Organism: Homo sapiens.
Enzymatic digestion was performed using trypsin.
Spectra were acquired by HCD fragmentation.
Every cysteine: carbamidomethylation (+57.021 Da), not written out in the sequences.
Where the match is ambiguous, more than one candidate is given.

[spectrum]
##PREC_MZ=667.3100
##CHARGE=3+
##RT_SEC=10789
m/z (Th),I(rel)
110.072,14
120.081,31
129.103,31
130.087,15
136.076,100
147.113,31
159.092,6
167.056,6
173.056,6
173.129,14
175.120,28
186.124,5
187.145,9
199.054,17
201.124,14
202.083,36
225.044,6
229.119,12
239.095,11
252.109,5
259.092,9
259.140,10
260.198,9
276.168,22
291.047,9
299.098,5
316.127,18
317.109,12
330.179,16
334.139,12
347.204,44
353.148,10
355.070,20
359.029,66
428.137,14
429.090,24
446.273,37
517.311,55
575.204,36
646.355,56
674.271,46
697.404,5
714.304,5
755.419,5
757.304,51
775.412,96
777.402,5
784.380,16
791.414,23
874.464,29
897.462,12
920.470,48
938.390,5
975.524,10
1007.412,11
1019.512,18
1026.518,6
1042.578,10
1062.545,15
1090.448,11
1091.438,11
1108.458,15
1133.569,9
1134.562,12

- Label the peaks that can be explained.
  y1 175.120 | y2 276.168 | y3 347.204 | y4 446.273 | y5 517.311 | y6 646.355 | y8 874.464 | y9 975.524 | y10 1062.545 | b3 428.137 | b4 575.204 | b5 674.271 | b7 938.390 | y2-NH3 259.140 | y3-NH3 330.179 | b6-H2O 757.304 | b8-H2O 1007.412 | b9-H2O 1108.458 | int. VT-CO 173.129 | int. VT 201.124 | int. VE 229.119 | int. EE 259.092 | Imm-H 110.072 | Imm-F 120.081 | Imm-Y 136.076

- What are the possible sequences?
  [Carbamyl]-SHCFVTYSTVEEAVATR (secure, 99%)

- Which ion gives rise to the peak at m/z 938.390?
  The peak at m/z 938.390 belongs to b7, i.e. the first 7 residues (SHCFVTY), charge 1+.

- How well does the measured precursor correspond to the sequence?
  m/z calculated: 667.3108. Resulting error: -1.2 ppm.